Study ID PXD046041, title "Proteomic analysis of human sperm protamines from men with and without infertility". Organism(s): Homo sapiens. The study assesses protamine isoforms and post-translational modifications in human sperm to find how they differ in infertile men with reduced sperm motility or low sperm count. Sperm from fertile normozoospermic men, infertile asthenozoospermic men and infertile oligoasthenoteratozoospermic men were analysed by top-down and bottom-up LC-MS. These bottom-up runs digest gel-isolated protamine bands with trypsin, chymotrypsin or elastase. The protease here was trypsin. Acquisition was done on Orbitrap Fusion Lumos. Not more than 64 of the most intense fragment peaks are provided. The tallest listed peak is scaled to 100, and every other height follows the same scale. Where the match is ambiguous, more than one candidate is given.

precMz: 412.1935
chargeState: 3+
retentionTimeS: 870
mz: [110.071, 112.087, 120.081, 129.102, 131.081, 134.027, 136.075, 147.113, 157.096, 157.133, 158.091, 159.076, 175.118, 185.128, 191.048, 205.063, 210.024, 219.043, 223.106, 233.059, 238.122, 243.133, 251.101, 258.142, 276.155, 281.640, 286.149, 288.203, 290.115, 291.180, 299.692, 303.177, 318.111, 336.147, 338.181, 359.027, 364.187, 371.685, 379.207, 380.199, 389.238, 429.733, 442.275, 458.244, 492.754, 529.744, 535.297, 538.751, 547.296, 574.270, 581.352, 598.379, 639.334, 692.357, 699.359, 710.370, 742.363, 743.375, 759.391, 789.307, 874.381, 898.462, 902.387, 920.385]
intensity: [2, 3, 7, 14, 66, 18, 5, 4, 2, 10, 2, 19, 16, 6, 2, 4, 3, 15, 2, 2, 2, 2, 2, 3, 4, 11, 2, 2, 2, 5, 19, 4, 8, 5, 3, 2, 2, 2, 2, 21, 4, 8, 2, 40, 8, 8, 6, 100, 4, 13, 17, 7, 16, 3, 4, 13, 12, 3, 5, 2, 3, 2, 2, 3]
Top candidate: SAC[Carboxymethyl]GVC[Carboxymethyl]PGRLR
Confidence in the match: 99%
PTMs: carboxymethylation on C3 and carboxymethylation on C6
Molecular formula: C48H83N17O17S2
Explained intensity: 69%
Bonds covered: 8 of 10
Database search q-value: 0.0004
Organism: Homo sapiens
Measured neutral mass: 1233.559 Da
Order not fixed by the main ion series: P7-R9
Fragment matches:
112.087	R-NH3 immonium
129.102	internal-GV-CO
131.081	a2
157.096	internal-GV
158.091	y1-NH3
159.076	b2
175.118	y1
191.048	internal-C[Carboxymethyl]G-CO
205.063	internal-AC[Carboxymethyl]-CO
219.043	internal-C[Carboxymethyl]G
233.059	internal-AC[Carboxymethyl]
288.203	y2
291.180	y5-NH3++
299.692	y5++
318.111	internal-C[Carboxymethyl]GV
371.685	y6-NH3++
380.199	y6++
429.733	y7++
458.244	y8++
538.751	y9++
574.270	y10++
581.352	y5-NH3
598.379	y5
742.363	y6-NH3
759.391	y6
898.462	y8-NH3